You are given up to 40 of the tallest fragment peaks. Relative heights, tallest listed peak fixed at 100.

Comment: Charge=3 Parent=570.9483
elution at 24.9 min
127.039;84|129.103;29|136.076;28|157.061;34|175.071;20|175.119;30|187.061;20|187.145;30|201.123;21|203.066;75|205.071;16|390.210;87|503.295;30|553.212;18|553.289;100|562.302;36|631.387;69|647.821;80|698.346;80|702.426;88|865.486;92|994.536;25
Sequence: SDLTGDQEYAKLSQR (very strong, 99%)
Molecular formula: C71H115N21O28
Mass error: +0.6 ppm
Intensity explained: 76%
Bond coverage: 10 of 14
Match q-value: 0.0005
Protein: Probable mannosyl-oligosaccharide alpha-1,2-mannosidase 1B (mns1B, Q4WRZ5)
Observed mass: 1709.823 Da
Cleavage: one end was not made by the enzyme
Fragment ions: 136.076 [immonium Y] | 175.071 [a(2)] | 175.119 [y(1)] | 201.123 [int(LS)] | 203.066 [b(2)] | 390.210 [y(3)] | 503.295 [y(4)] | 553.289 [y(9)-NH3^2] | 631.387 [y(5)] | 647.821 [y(11)^2] | 698.346 [y(12)^2] | 702.426 [y(6)] | 865.486 [y(7)] | 994.536 [y(8)]

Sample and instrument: The study profiles surface-exposed and secreted proteins of allergenic fungal conidia by trypsin shaving, comparing the Aspergillus fumigatus surface proteome across growth temperatures and germination stages, and extends the comparison to Alternaria alternata, Penicillium rubens and Cladosporium herbarum. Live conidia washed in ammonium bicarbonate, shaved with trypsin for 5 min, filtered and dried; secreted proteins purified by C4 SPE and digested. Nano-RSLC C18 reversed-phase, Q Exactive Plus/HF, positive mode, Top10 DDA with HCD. Sample details: material: resting conidia. Digestion: trypsin.